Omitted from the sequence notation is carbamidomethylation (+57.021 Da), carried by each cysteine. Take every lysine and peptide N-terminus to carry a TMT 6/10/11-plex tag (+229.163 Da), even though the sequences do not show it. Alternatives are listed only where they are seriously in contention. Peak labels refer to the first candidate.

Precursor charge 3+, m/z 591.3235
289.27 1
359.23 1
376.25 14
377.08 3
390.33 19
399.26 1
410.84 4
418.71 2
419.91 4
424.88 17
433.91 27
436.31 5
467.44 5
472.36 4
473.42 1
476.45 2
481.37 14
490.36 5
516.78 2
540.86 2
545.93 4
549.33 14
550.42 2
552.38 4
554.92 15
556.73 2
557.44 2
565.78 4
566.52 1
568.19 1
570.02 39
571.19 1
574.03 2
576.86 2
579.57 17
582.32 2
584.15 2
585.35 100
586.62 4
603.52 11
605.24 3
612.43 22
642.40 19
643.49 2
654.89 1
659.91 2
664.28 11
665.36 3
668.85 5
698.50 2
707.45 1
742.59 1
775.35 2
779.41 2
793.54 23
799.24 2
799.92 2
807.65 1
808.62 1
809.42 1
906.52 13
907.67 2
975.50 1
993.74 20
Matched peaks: 436.31 is y3, 549.33 is y4, 664.28 is y5, 793.54 is y6, 906.52 is y7, 993.74 is y8, 565.78 is y9++, 472.36 is b2, 642.40 is b4, 779.41 is b5, 390.33 is b5++, 433.91 is b6++, 490.36 is b7++, 554.92 is b8++, 612.43 is b9++, 668.85 is b10++, 424.88 is b6-H2O++, 481.37 is b7-H2O++, 545.93 is b8-H2O++, 603.52 is b9-H2O++, 473.42 is b2 13C, 550.42 is y4 13C, 643.49 is b4 13C, 665.36 is y5 13C, 907.67 is y7 13C
Putative peptide: ELLGHSLEDLFNR
Estimated probability: 99%
Other candidates: -
Elemental formula: C76[13C]4H127N20[15N]O24
Calculated monoisotopic mass: 1770.9467 Da
Cleavages seen: 8 of 12
Measured neutral mass: 1770.949 Da
Stretches of unproven order: E1-L2, L3-G4, F11-R13

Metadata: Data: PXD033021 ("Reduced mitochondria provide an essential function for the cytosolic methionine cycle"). In terms of species, the sample is from Paratrimastix pyriformis. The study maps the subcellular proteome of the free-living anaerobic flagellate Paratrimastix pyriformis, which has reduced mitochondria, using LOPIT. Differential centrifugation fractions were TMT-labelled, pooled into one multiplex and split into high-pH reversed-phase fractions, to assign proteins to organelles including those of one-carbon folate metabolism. Sample conditions: material: cells; tmt channels: differential centrifugation subcellular fractions (LOPIT). Protease used: trypsin. The spectra come from Orbitrap Fusion, and fragmentation was by CID. Low-resolution MS/MS; allow 0.5 m/z on fragment masses.